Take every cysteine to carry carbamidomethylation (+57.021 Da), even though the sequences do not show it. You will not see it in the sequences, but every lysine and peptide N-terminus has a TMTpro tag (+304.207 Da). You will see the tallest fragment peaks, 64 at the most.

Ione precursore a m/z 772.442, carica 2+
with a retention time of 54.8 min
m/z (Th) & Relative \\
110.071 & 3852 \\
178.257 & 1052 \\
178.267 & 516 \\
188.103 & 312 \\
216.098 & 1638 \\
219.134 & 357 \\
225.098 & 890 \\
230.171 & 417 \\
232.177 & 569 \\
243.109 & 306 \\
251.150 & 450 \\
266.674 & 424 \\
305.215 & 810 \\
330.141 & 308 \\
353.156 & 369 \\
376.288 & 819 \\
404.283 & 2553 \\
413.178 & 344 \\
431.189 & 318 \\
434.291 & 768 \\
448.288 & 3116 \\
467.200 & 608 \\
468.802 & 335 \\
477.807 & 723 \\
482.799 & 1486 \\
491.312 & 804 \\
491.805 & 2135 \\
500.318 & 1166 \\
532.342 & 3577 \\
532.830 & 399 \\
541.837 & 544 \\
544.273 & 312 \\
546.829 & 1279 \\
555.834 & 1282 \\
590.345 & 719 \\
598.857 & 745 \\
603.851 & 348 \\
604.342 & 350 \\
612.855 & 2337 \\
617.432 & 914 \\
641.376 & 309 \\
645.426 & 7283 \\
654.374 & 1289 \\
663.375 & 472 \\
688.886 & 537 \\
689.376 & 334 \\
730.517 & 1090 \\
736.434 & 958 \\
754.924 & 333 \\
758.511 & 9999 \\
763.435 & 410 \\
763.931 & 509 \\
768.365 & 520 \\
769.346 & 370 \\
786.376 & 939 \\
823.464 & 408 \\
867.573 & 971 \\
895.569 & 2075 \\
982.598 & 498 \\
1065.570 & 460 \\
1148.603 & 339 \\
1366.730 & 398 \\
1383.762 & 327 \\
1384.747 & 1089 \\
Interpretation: VQLLHSQNTSL
Assignment confidence: 99%
Could also be: none close
Monoisotopic mass: 1542.8690 Da | Backbone bonds with an ion: 9 of 10 | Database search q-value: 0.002 | Precursor neutral mass: 1542.869 Da
Fragment assignments: y2+ 219.13 | y7+ 786.38 | b1+ 404.28 | b2+ 532.34 | b3+ 645.43 | b4+ 758.51 | b5+ 895.57 | b5++ 448.29 | b6+ 982.60 | b6++ 491.81 | b7++ 555.83 | b8++ 612.86 | b9++ 663.38 | y5-H2O+ 544.27 | y7-H2O+ 768.37 | y7-NH3+ 769.35 | b6-H2O++ 482.80 | b7-H2O++ 546.83 | b8-H2O++ 603.85 | b8-NH3++ 604.34 | b9-H2O++ 654.37 | a1+ 376.29 | a3+ 617.43 | a4+ 730.52 | a5+ 867.57 | precursor-H2O++ 763.44 | precursor-NH3++ 763.93 | SQ-CO internal 188.10 | SQ internal 216.10 | HS internal 225.10 | QN internal 243.11 | LH internal 251.15 | SQN internal 330.14 | HSQ internal 353.16 | SQNT internal 431.19 | HSQN internal 467.20 | imm(H) 110.07 | intact tag 305.22

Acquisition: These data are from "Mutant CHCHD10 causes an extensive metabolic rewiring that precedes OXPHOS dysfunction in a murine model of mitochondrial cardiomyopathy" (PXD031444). Material from Mus musculus was analysed. Sample conditions: material: heart. Peptides were produced with trypsin as the protease. The measurements used Orbitrap Fusion Lumos as the mass spectrometer and HCD for fragmentation.